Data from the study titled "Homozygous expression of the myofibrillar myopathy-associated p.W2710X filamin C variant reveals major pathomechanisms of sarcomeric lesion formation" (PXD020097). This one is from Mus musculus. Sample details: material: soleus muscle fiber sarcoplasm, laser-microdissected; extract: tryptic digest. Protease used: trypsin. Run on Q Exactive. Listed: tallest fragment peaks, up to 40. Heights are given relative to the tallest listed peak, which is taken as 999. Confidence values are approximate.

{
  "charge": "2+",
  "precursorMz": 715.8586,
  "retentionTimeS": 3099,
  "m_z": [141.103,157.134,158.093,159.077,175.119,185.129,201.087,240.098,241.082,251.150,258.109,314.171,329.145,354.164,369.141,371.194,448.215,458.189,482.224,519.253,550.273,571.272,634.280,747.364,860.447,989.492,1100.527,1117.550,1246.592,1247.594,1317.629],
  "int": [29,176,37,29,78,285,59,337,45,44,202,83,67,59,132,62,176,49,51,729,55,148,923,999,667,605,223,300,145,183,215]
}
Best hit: IAEQELLDASE[Carbamidomethyl]R (75%)
Measured neutral mass: 1429.703 Da
Interpreted peaks:
y1	175.119
y3	448.215
y4	519.253
y5	634.280
y6	747.364
y7	860.447
y8	989.492
y9	1117.550
y10	1246.592
y11	1317.629
b2	185.129
b3	314.171
b5	571.272
y1-NH3	158.093
y9-NH3	1100.527
y9-H2O²⁺	550.273
a2	157.134
AS internal	159.077
AE internal	201.087
EQ-H2O internal	240.098
EQ internal	258.109
AEQ internal	329.145
QEL internal	371.194
AEQE internal	458.189
y10 13C	1247.594